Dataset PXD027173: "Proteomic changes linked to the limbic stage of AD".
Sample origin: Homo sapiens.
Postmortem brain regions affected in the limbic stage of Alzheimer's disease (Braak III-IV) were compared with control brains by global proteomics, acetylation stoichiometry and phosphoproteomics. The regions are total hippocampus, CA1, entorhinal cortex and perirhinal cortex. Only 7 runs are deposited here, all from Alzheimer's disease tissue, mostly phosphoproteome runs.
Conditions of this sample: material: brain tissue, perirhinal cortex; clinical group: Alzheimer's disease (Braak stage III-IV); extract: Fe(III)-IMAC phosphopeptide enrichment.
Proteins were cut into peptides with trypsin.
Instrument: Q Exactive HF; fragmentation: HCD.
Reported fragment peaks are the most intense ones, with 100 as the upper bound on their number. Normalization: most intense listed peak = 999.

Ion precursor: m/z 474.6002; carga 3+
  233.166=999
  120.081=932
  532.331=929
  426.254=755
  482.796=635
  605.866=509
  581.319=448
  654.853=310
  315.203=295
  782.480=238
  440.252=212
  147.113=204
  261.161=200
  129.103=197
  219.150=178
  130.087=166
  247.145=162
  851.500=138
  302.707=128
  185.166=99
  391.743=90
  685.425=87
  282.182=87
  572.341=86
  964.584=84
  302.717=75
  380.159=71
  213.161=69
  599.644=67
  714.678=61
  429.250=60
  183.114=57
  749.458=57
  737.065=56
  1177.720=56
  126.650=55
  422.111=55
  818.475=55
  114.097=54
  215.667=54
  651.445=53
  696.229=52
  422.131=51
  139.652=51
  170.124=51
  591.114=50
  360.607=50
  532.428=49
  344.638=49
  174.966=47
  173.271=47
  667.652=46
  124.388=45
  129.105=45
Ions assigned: imm(F) at 120.08, y1-H2O at 129.10, y1-NH3 at 130.09, y1 at 147.11, int(VL-CO) at 185.17, int(VL) at 213.16, int(FV-CO) at 219.15, a2 at 233.17, int(FV) at 247.15, b2 at 261.16, y3 at 315.20, int(VLS(ph)) at 380.16, y7++ at 391.74, y8-H3PO4++ at 426.25, y9-H3PO4++ at 482.80, y10-H3PO4++ at 532.33, y5 at 572.34, y10++ at 581.32, y11-H3PO4++ at 605.87, y11++ at 654.85, y6 at 685.43, y7 at 782.48, y8-H3PO4 at 851.50, y9-H3PO4 at 964.58
First choice: LFVLS(ph)PIKEPAK
Probability: 99%
PTMs: phosphorylation on S5
Monoisotopic mass: 1420.7731 Da
Mass error: +4.0 ppm
Share of listed intensity explained: 81%
Backbone bonds with an ion: 7 of 11
Species: Homo sapiens
Observed mass: 1420.779 Da